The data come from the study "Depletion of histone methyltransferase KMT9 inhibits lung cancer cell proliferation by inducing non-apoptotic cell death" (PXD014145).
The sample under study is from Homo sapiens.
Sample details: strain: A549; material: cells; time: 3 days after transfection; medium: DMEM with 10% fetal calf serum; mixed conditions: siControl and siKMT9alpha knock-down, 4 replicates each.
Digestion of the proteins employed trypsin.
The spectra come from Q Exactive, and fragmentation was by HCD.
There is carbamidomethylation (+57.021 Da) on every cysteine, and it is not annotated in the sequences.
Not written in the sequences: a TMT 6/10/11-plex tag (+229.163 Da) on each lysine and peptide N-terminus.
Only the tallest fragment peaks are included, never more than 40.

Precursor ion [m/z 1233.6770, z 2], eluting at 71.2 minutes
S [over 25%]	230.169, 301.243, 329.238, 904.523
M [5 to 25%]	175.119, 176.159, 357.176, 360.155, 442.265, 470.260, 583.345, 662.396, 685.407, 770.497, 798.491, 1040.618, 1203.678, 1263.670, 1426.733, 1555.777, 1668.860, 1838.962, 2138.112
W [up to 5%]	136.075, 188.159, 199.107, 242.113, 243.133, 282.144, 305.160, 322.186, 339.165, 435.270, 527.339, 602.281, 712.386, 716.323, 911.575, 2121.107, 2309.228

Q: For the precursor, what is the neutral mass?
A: It comes to 2465.339 Da, via (m/z − 1.00728) × 2.

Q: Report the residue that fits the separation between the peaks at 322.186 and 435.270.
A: Taking the difference yields 113.084, in agreement with leucine or isoleucine (L/I), residue mass 113.084.

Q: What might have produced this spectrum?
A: VPTTGIIEYPFDLENIIFR
Reliability: 0.99

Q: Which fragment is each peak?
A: tag ion (230.169), a1+ (301.243), b1+ (329.238), y7+ (904.523), y10+ (1263.670), y18+ (2138.112), y1+ (175.119), y5+ (662.396), int. LEN (357.176), int. LENI (470.260), y11+ (1426.733), b6+ (798.491), y13+ (1668.860), b5+ (685.407), b8+ (1040.618), int. PFD (360.155), y12+ (1555.777), b9+ (1203.678), int. PTTGII (583.345), a6+ (770.497), y15+ (1838.962), int. PFDLE (602.281), b7+ (911.575), b3+ (527.339), int. IE (243.133), int. PT (199.107), immonium Y (136.075), y2+ (322.186), y2-NH3+ (305.160), int. LEN-H2O (339.165), y3+ (435.270), int. PFDLEN (716.323)

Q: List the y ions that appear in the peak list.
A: y1, y2, y3, y5, y7, y10, y11, y12, y13, y15 and y18.

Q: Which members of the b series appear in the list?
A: b1, b3, b5, b6, b7, b8 and b9.